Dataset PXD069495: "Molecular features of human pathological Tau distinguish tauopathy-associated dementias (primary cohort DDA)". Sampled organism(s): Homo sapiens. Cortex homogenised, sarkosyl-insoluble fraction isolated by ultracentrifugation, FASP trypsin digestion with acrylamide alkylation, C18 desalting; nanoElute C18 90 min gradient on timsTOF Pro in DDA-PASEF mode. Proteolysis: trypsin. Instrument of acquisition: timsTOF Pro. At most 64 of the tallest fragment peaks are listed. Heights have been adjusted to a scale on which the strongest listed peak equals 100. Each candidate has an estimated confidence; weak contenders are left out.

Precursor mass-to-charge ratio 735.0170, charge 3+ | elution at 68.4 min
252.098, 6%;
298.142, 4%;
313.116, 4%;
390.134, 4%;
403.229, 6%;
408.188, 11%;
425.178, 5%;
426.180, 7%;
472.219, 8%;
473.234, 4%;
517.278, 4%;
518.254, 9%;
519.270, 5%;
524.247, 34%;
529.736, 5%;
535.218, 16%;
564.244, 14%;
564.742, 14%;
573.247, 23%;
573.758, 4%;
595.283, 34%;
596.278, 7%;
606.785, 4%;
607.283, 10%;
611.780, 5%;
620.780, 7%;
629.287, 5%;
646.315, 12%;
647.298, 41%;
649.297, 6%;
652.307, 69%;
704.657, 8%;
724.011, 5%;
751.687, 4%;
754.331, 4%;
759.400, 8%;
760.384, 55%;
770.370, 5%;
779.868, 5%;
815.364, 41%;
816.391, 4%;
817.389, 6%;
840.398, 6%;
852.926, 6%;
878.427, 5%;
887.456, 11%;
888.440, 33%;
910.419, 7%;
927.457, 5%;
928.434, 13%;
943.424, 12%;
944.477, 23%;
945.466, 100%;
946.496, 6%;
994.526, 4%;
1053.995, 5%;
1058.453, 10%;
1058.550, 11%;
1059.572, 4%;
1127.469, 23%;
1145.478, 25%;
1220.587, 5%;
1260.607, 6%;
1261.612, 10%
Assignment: HSAEVAGYQDSIGQLEN[+0.9840]DLR
Assignment confidence: high, 98%
Error: +4.7 ppm
Bonds covered: 14 of 19
Observed mass: 2202.029 Da
Order not shown by the fragments: H1-E4, D18-R20
Assigned peaks:
- 298.142: b(6)++
- 403.229: y(3)
- 408.188: b(8)++
- 425.178: b(4)
- 472.219: b(9)++
- 473.234: y(8)++
- 518.254: y(4)
- 524.247: b(5)
- 529.736: b(10)++
- 564.244: b(11)-H2O++
- 564.742: b(11)-NH3++
- 573.247: b(11)++
- 595.283: b(6)
- 620.780: b(12)-H2O++
- 629.287: y(5)-H2O
- 647.298: y(5)
- 649.297: b(13)-H2O++
- 652.307: b(7)
- 760.384: y(6)
- 815.364: b(8)
- 840.398: y(15)++
- 888.440: y(7)
- 927.457: y(8)-H2O
- 928.434: y(8)-NH3
- 943.424: b(9)
- 945.466: y(8)
- 1058.453: b(10)
- 1058.550: y(9)
- 1127.469: b(11)-H2O
- 1145.478: b(11)
- 1260.607: y(11)
- 1261.612: y(11) isotope